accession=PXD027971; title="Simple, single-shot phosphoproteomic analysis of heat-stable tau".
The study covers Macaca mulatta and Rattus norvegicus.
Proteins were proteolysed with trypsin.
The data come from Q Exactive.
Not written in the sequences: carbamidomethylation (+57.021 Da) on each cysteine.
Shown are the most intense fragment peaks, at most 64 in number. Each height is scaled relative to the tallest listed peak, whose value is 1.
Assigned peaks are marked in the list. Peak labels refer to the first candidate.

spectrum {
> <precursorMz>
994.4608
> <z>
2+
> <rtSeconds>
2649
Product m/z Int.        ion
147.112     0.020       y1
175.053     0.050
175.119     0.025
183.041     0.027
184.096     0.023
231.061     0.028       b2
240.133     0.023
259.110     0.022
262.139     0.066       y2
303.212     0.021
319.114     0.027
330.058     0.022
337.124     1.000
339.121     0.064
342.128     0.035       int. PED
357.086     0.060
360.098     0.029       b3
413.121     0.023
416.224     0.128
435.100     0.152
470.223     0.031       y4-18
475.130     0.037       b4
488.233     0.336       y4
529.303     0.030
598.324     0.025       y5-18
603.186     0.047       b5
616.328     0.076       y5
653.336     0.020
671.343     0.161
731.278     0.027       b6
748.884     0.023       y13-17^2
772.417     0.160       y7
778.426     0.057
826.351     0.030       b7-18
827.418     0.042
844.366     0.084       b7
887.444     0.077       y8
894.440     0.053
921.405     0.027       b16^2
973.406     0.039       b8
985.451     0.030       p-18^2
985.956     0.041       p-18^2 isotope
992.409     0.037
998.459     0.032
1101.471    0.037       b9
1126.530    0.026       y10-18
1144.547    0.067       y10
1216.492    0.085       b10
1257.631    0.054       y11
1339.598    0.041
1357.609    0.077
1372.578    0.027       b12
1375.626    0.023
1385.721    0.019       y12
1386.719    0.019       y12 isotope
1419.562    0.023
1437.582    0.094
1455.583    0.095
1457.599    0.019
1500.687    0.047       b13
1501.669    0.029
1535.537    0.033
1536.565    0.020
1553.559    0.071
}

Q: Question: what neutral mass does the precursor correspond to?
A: 1986.907 Da [(m/z − 1.00728) × 2].

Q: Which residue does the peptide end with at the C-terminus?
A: Lysine, K.

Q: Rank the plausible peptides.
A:
1. N[Deamidated]DEDQKIEQDGVKPEDK 0.99

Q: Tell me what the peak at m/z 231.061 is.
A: Peak m/z 231.061 -> b2: the first 2 residues (ND), charge 1+.

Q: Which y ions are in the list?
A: y1, y2, y4, y5, y7, y8, y10, y11 and y12.

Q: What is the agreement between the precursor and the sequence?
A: The deviation from the calculated m/z of 994.4582 is +2.6 ppm.

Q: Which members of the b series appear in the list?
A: b2, b3, b4, b5, b6, b7, b8, b9, b10, b12, b13 and b16.